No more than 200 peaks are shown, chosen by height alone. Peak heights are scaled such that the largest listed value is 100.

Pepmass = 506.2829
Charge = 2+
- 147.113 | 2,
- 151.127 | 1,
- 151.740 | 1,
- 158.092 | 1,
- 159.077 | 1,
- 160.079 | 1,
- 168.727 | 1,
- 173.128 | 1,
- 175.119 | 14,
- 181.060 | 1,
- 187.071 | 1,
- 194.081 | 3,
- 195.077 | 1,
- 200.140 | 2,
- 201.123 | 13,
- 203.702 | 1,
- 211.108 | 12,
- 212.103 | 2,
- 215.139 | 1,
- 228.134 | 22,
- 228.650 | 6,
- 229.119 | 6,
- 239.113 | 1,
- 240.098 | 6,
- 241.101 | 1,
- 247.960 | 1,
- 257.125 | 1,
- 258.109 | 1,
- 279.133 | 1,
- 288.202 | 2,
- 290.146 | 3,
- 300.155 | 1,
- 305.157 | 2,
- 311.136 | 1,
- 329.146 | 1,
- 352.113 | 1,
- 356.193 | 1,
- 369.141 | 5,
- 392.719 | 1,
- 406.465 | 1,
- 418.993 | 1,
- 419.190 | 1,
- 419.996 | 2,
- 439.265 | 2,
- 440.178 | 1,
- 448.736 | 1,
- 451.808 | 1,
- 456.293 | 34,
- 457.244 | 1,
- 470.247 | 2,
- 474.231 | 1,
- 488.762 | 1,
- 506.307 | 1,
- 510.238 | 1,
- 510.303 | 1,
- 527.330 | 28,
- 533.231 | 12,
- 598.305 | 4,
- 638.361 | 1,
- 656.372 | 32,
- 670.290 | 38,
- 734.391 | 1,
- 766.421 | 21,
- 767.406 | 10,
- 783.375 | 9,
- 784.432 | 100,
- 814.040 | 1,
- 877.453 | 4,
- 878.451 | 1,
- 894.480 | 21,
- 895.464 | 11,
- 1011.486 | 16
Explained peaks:
158.092 → y1-17
175.119 → y1
200.140 → a2
211.108 → b2-17
228.134 → b2
228.650 → y4^2
240.098 → internal QE-18
241.101 → internal QE-18 iso1
257.125 → internal QQ
258.109 → internal QE
288.202 → y2
311.136 → internal QEA-18
329.146 → internal QEA
356.193 → b3
392.719 → y7^2
439.265 → y4-17
456.293 → y4
510.303 → y5-17
527.330 → y5
638.361 → y6-18
656.372 → y6
766.421 → y7-18
767.406 → y7-17
784.432 → y7
894.480 → y8-18
895.464 → y8-17
Top candidate: VQQEAPALR [99%]
Mods: none; Chemical formula: C43H74N14O14; Monoisotopic mass: 1010.5509 Da; Precursor mass error: +0.3 ppm; Explained intensity: 69%; Cleavages seen: 6 of 8; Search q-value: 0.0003; Protein's organism: Mus musculus

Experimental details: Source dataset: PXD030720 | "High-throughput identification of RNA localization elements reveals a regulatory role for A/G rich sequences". Source species: Mus musculus. Experimental condition: material: RNA pull-down eluate from differentiated neuronal cell lysate; extract: desthiobiotinylated RNA affinity purification. Peptides were generated by digestion with trypsin. The peptides were measured on Q Exactive HF. Note that fragments of known charge are reported as if singly charged.